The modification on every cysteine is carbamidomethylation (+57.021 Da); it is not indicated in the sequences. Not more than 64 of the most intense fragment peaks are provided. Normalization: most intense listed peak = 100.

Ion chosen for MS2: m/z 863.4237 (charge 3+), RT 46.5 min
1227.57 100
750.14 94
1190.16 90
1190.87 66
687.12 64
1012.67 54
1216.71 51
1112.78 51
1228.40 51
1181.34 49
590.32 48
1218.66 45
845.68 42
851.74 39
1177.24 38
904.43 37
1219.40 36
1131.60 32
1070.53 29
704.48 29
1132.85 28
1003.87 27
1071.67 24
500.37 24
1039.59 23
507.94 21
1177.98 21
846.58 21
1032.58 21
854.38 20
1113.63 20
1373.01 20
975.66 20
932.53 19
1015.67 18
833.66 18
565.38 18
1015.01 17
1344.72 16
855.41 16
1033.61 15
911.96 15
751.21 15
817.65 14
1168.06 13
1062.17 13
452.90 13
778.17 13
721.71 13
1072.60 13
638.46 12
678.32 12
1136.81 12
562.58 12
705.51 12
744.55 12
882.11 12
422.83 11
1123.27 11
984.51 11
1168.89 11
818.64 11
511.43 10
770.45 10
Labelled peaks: y4+ 511.43, b5+ 565.38, y12++ 687.12, y13++ 744.55, y15++ 882.11, y7+ 904.43, y16++ 932.53, b17++ 975.66, y17++ 1012.67, y8+ 1032.58, y8+ 13C 1033.61, b18++ 1039.59, y18++ 1062.17, y19++ 1112.78, y9+ 1131.60, y20++ 1177.24, b20++ 1190.16, b10+ 1216.71, b21++ 1218.66, y21++ 1227.57, b12+ 1344.72
Best hit: K[Label:13C(6)]TETVCTFQDGALVQHQQWDGK[Label:13C(6)], 0.99
Mods: a heavy SILAC label on K1 and a heavy SILAC label on K22
Elemental formula: C99[13C]12H170N32O37S
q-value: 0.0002
Taxon: Mus musculus
Precursor neutral mass: 2587.249 Da
Residues whose order the peaks leave open: F8-Q9, G11-A12, H16-Q17, W19-D20

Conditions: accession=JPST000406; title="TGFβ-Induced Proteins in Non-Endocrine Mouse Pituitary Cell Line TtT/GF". Material from Mus musculus was analysed. The study asks which proteins are induced by TGFβ in the mouse pituitary cell line TtT/GF, which has folliculostellate and pericyte-like properties. SILAC was used: vehicle-treated cells in light medium were mixed with heavy-labelled cells treated with TGFβ or with the TGFβ receptor I inhibitor SB431542, in three experiments, with fractionated samples measured twice. Experimental condition: strain: TtT/GF; material: cultured cells; silac mix: vehicle (light) and SB431542 TGFβ receptor I inhibitor (heavy); fraction: fraction 24. Peptides were produced with trypsin as the protease. What were the spectra measured on? LTQ Orbitrap. MS2 resolution: low (0.5 m/z tolerance).